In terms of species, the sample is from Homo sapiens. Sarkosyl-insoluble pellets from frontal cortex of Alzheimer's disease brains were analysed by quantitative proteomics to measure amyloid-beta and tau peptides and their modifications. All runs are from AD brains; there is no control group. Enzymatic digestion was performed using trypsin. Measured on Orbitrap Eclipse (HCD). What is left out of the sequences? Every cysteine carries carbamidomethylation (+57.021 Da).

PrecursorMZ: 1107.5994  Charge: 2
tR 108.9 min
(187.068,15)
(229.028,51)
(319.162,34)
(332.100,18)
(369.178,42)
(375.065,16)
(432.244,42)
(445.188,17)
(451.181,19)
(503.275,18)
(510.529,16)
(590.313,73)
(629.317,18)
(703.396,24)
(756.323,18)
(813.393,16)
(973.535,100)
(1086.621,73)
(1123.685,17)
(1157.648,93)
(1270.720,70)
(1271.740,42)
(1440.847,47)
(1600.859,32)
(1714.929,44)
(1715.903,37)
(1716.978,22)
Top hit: EGISINCGLLALGNVISALGDK (0.90)
Mods: only the fixed ones | Elemental formula: C95H164N26O32S | Calculated mass: 2213.1726 Da | Precursor mass error: +5.3 ppm | Intensity explained: 75% | From protein: Kinesin-like protein KIF21A (KIF21A, Q7Z4S6) | Residues: 293-314 | Protein's organism: Homo sapiens | Observed mass: 2213.184 Da | Order taken from the database: E1-G2, I3-I5, G8-L9, G13-V15, G20-K22
Ions assigned:
y3	319.16
y4	432.24
y5	503.28
y6	590.31
y7	703.40
y10	973.54
y11	1086.62
y12	1157.65
y13	1270.72
y15	1440.85
y16	1600.86
y17	1714.93
b2	187.07
b4-H2O	369.18
b7-H2O	756.32
int. NCG	332.10
int. INCG	445.19